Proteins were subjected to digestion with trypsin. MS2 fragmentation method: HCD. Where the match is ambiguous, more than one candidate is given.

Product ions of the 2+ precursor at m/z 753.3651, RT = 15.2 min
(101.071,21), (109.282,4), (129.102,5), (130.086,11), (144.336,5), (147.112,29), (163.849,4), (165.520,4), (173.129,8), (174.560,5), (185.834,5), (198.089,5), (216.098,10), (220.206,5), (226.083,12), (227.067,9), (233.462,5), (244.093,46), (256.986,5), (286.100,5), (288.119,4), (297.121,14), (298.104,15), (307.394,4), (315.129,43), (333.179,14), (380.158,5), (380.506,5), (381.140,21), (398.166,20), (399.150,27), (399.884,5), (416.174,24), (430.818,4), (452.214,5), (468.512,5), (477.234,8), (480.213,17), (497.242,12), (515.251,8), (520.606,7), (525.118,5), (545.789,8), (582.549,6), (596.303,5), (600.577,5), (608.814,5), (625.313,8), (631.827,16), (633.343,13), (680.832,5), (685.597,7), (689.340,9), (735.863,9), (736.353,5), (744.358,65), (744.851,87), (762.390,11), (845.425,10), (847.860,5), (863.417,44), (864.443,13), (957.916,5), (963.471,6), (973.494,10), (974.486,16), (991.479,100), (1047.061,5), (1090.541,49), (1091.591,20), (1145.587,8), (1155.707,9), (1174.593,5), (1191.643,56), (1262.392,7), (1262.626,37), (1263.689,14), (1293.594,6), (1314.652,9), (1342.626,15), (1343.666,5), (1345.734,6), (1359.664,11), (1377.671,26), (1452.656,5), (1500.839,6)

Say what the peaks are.
147.112 [y1] | 333.179 [y3] | 477.234 [y5] | 633.343 [y6] | 863.417 [y8] | 991.479 [y9] | 1090.541 [y10] | 596.303 [y11^2] | 1262.626 [y12] | 631.827 [y12^2] | 1377.671 [y13] | 689.340 [y13^2] | 244.093 [b2] | 315.129 [b3] | 416.174 [b4] | 515.251 [b5] | 744.358 [b7] | 129.102 [y1-H2O] | 130.086 [y1-NH3] | 845.425 [y8-H2O] | 1174.593 [y11-NH3] | 1359.664 [y13-H2O] | 680.832 [y13-NH3^2] | 226.083 [b2-H2O] | 227.067 [b2-NH3] | 297.121 [b3-H2O] | 298.104 [b3-NH3] | 398.166 [b4-H2O] | 399.150 [b4-NH3] | 497.242 [b5-H2O] | 101.071 [a1] | 216.098 [a2] | 744.851 [parent-NH3^2] | 288.119 [internal DAT]

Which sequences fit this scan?
QDATVQTERGSGEK (prob. 99%)

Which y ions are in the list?
y1, y3, y5, y6, y8, y9, y10, y11, y12 and y13.